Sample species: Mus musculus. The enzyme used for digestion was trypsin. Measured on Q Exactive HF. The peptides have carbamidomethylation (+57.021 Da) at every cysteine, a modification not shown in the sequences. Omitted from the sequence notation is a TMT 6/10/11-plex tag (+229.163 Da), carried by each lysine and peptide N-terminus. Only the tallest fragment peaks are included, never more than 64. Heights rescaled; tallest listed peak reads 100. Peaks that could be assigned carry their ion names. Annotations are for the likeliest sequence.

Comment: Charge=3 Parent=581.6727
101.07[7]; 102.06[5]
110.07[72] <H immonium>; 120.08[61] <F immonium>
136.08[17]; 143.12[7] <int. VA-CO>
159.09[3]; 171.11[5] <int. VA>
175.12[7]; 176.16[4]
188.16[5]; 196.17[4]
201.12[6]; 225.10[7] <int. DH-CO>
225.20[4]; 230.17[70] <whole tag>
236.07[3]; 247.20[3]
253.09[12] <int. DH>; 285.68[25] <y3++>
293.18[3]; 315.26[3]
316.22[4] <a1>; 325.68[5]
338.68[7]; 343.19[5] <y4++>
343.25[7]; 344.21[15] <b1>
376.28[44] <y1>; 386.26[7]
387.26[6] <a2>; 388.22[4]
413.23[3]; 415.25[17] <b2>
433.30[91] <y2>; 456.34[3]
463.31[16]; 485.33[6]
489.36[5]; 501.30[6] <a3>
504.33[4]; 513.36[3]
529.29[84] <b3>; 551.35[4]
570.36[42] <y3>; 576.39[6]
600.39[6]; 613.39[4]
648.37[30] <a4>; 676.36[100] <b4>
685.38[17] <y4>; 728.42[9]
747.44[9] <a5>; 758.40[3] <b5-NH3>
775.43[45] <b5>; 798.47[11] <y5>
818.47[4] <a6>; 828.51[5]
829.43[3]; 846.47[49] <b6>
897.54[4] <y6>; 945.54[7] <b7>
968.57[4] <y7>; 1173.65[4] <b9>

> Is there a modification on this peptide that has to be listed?
No.

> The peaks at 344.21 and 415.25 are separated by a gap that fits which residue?
Here the gap is 71.04, a match for alanine (A) with its residue mass of 71.04.

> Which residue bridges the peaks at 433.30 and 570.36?
Observed difference: 137.06. Matching residue: histidine (H). Residue mass: 137.06.

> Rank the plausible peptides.
NANFVAVLDHGK
Assignment confidence: very high, 99%
Runners-up: none

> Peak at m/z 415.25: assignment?
The signal at m/z 415.25 corresponds to b2, namely the first 2 residues (NA), charge 1+.

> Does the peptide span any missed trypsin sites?
None present.